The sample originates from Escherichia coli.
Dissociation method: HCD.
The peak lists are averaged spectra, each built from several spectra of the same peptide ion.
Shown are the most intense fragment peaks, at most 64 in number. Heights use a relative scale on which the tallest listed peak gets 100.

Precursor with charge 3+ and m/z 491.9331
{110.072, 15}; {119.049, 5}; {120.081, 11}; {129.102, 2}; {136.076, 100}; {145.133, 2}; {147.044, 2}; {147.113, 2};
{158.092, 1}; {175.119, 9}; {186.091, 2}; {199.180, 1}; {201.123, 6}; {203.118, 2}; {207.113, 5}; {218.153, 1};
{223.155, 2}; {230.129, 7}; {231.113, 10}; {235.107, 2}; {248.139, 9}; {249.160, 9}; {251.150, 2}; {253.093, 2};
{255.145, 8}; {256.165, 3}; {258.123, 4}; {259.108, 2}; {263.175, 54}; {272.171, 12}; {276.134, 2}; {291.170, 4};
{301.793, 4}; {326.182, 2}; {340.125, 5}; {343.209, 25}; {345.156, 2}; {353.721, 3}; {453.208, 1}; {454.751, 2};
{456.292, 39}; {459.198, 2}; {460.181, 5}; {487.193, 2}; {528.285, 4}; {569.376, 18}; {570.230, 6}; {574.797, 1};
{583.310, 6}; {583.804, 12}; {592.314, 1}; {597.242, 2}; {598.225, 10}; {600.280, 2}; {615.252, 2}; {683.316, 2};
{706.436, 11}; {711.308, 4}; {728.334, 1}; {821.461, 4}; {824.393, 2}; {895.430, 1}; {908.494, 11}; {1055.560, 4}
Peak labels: 136.076 is imm. Y, 263.175 is a2+, 456.292 is y4+, 343.209 is y3+, 569.376 is y5+, 110.072 is imm. H, 272.171 is y2+, 583.804 is y10-NH3++, 706.436 is y6+, 908.494 is y8+, 120.081 is imm. F, 175.119 is y1+, 248.139 is int(QF-CO), 255.145 is y2-NH3+, 583.310 is y10-H2O++, 207.113 is int(FS-CO), 340.125 is int(SDH), 291.170 is b2+, 528.285 is y9++, 1055.560 is y9+, 821.461 is y7+, 256.165 is int(I(+14.02)Q), 353.721 is y6++, 253.093 is int(DH), 487.193 is int(FSDH), 251.150 is int(HI), 276.134 is int(QF), 223.155 is int(HI-CO), 326.182 is y3-NH3+, 235.107 is int(FS), 454.751 is y8++, 453.208 is b7++, 158.092 is y1-NH3+, 592.314 is y10++
What it could be:
* YI(+14.02)QFSDHIIAPR: secure, 99%
Modified residues: methylation on I2
Elemental formula: C69H104N18O18
Share of listed intensity explained: 79%
Backbone bonds with an ion: 10 of 11
Species: Escherichia coli